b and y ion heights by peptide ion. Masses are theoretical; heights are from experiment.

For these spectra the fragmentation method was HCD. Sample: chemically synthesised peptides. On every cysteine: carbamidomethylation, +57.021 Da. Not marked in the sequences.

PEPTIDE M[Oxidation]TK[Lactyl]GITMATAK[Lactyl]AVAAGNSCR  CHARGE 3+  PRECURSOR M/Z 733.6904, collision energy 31
moz 175.119 | h 100 | annotation y1
moz 225.107 | h 19 | annotation b3^2+
moz 249.090 | h 7 | annotation b2
moz 332.645 | h 3 | annotation y6^2+
moz 417.698 | h 3 | annotation y8^2+
moz 426.204 | h 5 | annotation b7^2+
moz 449.206 | h 10 | annotation b3
moz 506.228 | h 13 | annotation b4
moz 547.765 | h 5 | annotation b10^2+
moz 593.246 | h 2 | annotation y5
moz 647.823 | h 11 | annotation b11^2+
moz 674.836 | h 5 | annotation y13^2+
moz 683.341 | h 30 | annotation b12^2+
moz 720.360 | h 25 | annotation b6
moz 732.875 | h 10 | annotation b13^2+
moz 735.320 | h 5 | annotation y7
moz 834.389 | h 9 | annotation y8
moz 851.400 | h 6 | annotation b7
moz 875.932 | h 4 | annotation y17^2+
moz 905.426 | h 2 | annotation y9
moz 922.437 | h 3 | annotation b8
moz 975.990 | h 7 | annotation y18^2+
moz 1023.485 | h 3 | annotation b9
moz 1094.522 | h 12 | annotation b10
moz 1105.542 | h 1 | annotation y10
moz 1294.638 | h 8 | annotation b11
moz 1348.664 | h 2 | annotation y13

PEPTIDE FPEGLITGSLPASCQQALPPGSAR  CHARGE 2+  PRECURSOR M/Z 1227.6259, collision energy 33
moz 175.119 | h 9 | annotation y1
moz 245.128 | h 6 | annotation b2
moz 374.171 | h 6 | annotation b3
moz 431.193 | h 7 | annotation b4
moz 487.262 | h 10 | annotation y5
moz 544.277 | h 12 | annotation b5
moz 584.315 | h 100 | annotation y6
moz 657.361 | h 9 | annotation b6
moz 697.399 | h 11 | annotation y7
moz 768.436 | h 7 | annotation y8
moz 1271.616 | h 5 | annotation y12
moz 1439.706 | h 66 | annotation y14
moz 1552.790 | h 7 | annotation y15
moz 1639.822 | h 9 | annotation y16
moz 1696.844 | h 13 | annotation y17
moz 1797.891 | h 16 | annotation y18

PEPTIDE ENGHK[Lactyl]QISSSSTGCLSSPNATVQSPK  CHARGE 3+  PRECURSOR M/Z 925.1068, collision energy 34
moz 244.166 | h 28 | annotation y2
moz 331.198 | h 20 | annotation y3
moz 459.256 | h 30 | annotation y4
moz 471.256 | h 23 | annotation y9^2+
moz 558.325 | h 29 | annotation y5
moz 659.372 | h 14 | annotation y6
moz 730.409 | h 24 | annotation y7
moz 766.348 | h 24 | annotation b6
moz 844.452 | h 24 | annotation y8
moz 879.432 | h 60 | annotation b7
moz 941.505 | h 100 | annotation y9
moz 966.464 | h 15 | annotation b8
moz 1028.537 | h 49 | annotation y10
moz 1115.569 | h 88 | annotation y11
moz 1228.653 | h 26 | annotation y12

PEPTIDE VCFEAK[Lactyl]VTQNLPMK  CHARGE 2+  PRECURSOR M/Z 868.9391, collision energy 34
moz 147.113 | h 22 | annotation y1
moz 278.153 | h 12 | annotation y2
moz 375.206 | h 100 | annotation y3
moz 488.290 | h 15 | annotation y4
moz 602.333 | h 14 | annotation y5
moz 730.392 | h 12 | annotation y6
moz 739.390 | h 3 | annotation y12^2+
moz 831.439 | h 46 | annotation y7
moz 930.508 | h 38 | annotation y8
moz 1130.624 | h 27 | annotation y9
moz 1201.661 | h 27 | annotation y10
moz 1330.703 | h 15 | annotation y11
moz 1477.772 | h 17 | annotation y12

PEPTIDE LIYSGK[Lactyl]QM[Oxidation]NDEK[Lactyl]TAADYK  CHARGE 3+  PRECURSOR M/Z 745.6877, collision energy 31
moz 147.113 | h 100 | annotation y1
moz 227.175 | h 67 | annotation b2
moz 310.176 | h 54 | annotation y2
moz 390.239 | h 11 | annotation b3
moz 425.203 | h 44 | annotation y3
moz 434.724 | h 3 | annotation y7^2+
moz 477.271 | h 3 | annotation b4
moz 496.240 | h 30 | annotation y4
moz 505.255 | h 2 | annotation b8^2+
moz 534.292 | h 1 | annotation b5
moz 556.759 | h 4 | annotation y9^2+
moz 562.276 | h 7 | annotation b9^2+
moz 567.277 | h 60 | annotation y5
moz 668.325 | h 72 | annotation y6
moz 684.311 | h 2 | annotation b11^2+
moz 687.298 | h 5 | annotation y11^2+
moz 734.408 | h 1 | annotation b6
moz 751.327 | h 2 | annotation y12^2+
moz 784.369 | h 9 | annotation b12^2+
moz 834.893 | h 1 | annotation b13^2+
moz 862.467 | h 4 | annotation b7
moz 868.441 | h 33 | annotation y7
moz 879.896 | h 2 | annotation y14^2+
moz 923.412 | h 3 | annotation y15^2+
moz 997.484 | h 23 | annotation y8
moz 1004.944 | h 22 | annotation y16^2+
moz 1009.502 | h 3 | annotation b8
moz 1044.975 | h 2 | annotation b17^2+
moz 1112.511 | h 12 | annotation y9
moz 1226.554 | h 18 | annotation y10
moz 1367.615 | h 4 | annotation b11
moz 1373.589 | h 8 | annotation y11
moz 1501.647 | h 4 | annotation y12
moz 1758.785 | h 1 | annotation y14

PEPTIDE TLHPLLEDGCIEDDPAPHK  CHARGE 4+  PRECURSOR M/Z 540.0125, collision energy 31
moz 147.113 | h 65 | annotation y1
moz 191.116 | h 2 | annotation y3^2+
moz 215.139 | h 35 | annotation b2
moz 275.161 | h 25 | annotation y5^2+
moz 281.671 | h 2 | annotation b5^2+
moz 284.172 | h 20 | annotation y2
moz 332.674 | h 3 | annotation y6^2+
moz 338.213 | h 6 | annotation b6^2+
moz 352.198 | h 75 | annotation b3
moz 381.224 | h 100 | annotation y3
moz 394.513 | h 5 | annotation y10^3+
moz 402.734 | h 12 | annotation b7^2+
moz 452.262 | h 1 | annotation y4
moz 454.709 | h 6 | annotation y8^2+
moz 488.759 | h 10 | annotation b9^2+
moz 549.314 | h 49 | annotation y5
moz 562.335 | h 54 | annotation b5
moz 568.774 | h 4 | annotation b10^2+
moz 619.777 | h 1 | annotation y11^2+
moz 664.341 | h 8 | annotation y6
moz 675.419 | h 30 | annotation b6
moz 677.291 | h 79 | annotation y12^2+
moz 685.998 | h 7 | annotation y18^3+
moz 779.368 | h 27 | annotation y7
moz 903.422 | h 3 | annotation y16^2+
moz 908.411 | h 25 | annotation y8
moz 919.488 | h 1 | annotation b8
moz 976.510 | h 8 | annotation b9
moz 1021.495 | h 11 | annotation y9
moz 1136.541 | h 3 | annotation b10

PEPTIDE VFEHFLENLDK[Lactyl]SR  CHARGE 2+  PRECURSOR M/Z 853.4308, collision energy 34
moz 175.119 | h 57 | annotation y1
moz 247.144 | h 22 | annotation b2
moz 262.151 | h 10 | annotation y2
moz 462.267 | h 37 | annotation y3
moz 513.246 | h 26 | annotation b4
moz 577.294 | h 9 | annotation y4
moz 660.314 | h 17 | annotation b5
moz 665.841 | h 24 | annotation y10^2+
moz 690.378 | h 10 | annotation y5
moz 773.398 | h 6 | annotation b6
moz 803.897 | h 5 | annotation y12^2+
moz 804.421 | h 25 | annotation y6
moz 902.441 | h 7 | annotation b7
moz 933.464 | h 51 | annotation y7
moz 1046.548 | h 83 | annotation y8
moz 1193.616 | h 100 | annotation y9
moz 1330.675 | h 18 | annotation y10
moz 1459.718 | h 13 | annotation y11

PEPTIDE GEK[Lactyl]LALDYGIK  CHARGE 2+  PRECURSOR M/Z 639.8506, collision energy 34
moz 147.113 | h 17 | annotation y1
moz 187.071 | h 14 | annotation b2
moz 260.197 | h 12 | annotation y2
moz 317.218 | h 20 | annotation y3
moz 387.187 | h 76 | annotation b3
moz 480.282 | h 50 | annotation y4
moz 500.271 | h 4 | annotation b4
moz 546.819 | h 4 | annotation y9^2+
moz 571.309 | h 2 | annotation b5
moz 595.309 | h 22 | annotation y5
moz 708.393 | h 31 | annotation y6
moz 779.430 | h 100 | annotation y7
moz 892.514 | h 69 | annotation y8
moz 962.483 | h 1 | annotation b8
moz 1019.504 | h 1 | annotation b9
moz 1092.630 | h 18 | annotation y9

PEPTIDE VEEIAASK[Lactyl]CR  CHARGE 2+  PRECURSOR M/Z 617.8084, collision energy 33
moz 175.119 | h 11 | annotation y1
moz 229.118 | h 100 | annotation b2
moz 358.161 | h 75 | annotation b3
moz 471.245 | h 5 | annotation b4
moz 542.282 | h 3 | annotation b5
moz 613.319 | h 1 | annotation b6

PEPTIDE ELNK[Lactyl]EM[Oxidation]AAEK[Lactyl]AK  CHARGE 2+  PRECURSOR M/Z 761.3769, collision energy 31
moz 147.113 | h 50 | annotation y1
moz 218.150 | h 81 | annotation y2
moz 243.134 | h 50 | annotation b2
moz 357.177 | h 31 | annotation b3
moz 418.266 | h 64 | annotation y3
moz 547.309 | h 55 | annotation y4
moz 557.293 | h 21 | annotation b4
moz 583.292 | h 30 | annotation y9^2+
moz 618.346 | h 79 | annotation y5
moz 640.314 | h 39 | annotation y10^2+
moz 686.336 | h 7 | annotation b5
moz 688.324 | h 3 | annotation b11^2+
moz 689.383 | h 100 | annotation y6
moz 833.371 | h 7 | annotation b6
moz 836.418 | h 94 | annotation y7
moz 965.461 | h 97 | annotation y8
moz 975.445 | h 3 | annotation b8
moz 1104.488 | h 1 | annotation b9
moz 1165.577 | h 23 | annotation y9
moz 1279.620 | h 22 | annotation y10

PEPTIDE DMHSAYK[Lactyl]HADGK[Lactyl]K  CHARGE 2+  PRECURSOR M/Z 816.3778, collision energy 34
moz 147.113 | h 32 | annotation y1
moz 347.229 | h 22 | annotation y2
moz 384.134 | h 90 | annotation b3
moz 404.250 | h 77 | annotation y3
moz 471.166 | h 33 | annotation b4
moz 519.277 | h 35 | annotation y4
moz 542.203 | h 25 | annotation b5
moz 590.314 | h 37 | annotation y5
moz 693.344 | h 39 | annotation y11^2+
moz 705.266 | h 28 | annotation b6
moz 727.373 | h 57 | annotation y6
moz 905.382 | h 25 | annotation b7
moz 927.489 | h 39 | annotation y7
moz 1090.553 | h 39 | annotation y8
moz 1161.590 | h 38 | annotation y9
moz 1228.505 | h 19 | annotation b10
moz 1248.622 | h 100 | annotation y10

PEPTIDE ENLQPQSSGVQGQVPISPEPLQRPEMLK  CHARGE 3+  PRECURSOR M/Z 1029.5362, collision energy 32
moz 147.113 | h 15 | annotation y1
moz 244.093 | h 85 | annotation b2
moz 357.177 | h 57 | annotation b3
moz 485.235 | h 17 | annotation b4
moz 520.280 | h 2 | annotation y4
moz 556.318 | h 14 | annotation y9^2+
moz 617.333 | h 7 | annotation y5
moz 669.366 | h 15 | annotation y11^2+
moz 710.347 | h 8 | annotation b6
moz 712.882 | h 27 | annotation y12^2+
moz 797.379 | h 3 | annotation b7
moz 817.950 | h 45 | annotation y14^2+
moz 867.485 | h 2 | annotation y15^2+
moz 901.492 | h 4 | annotation y7
moz 941.432 | h 3 | annotation b9
moz 960.025 | h 7 | annotation y17^2+
moz 1024.054 | h 3 | annotation y18^2+
moz 1040.501 | h 22 | annotation b10
moz 1102.099 | h 9 | annotation y20^2+
moz 1111.629 | h 4 | annotation y9
moz 1145.615 | h 3 | annotation y21^2+
moz 1189.131 | h 11 | annotation y22^2+
moz 1225.581 | h 6 | annotation b12
moz 1301.687 | h 100 | annotation y24^2+
moz 1337.725 | h 15 | annotation y11
moz 1424.757 | h 6 | annotation y12
moz 1452.708 | h 4 | annotation b14
moz 1537.841 | h 8 | annotation y13
moz 1634.893 | h 19 | annotation y14
moz 1733.962 | h 5 | annotation y15

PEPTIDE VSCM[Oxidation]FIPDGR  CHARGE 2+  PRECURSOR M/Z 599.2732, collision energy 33
moz 175.119 | h 21 | annotation y1
moz 187.108 | h 7 | annotation b2
moz 232.140 | h 100 | annotation y2
moz 347.167 | h 6 | annotation y3
moz 557.304 | h 75 | annotation y5
moz 704.373 | h 52 | annotation y6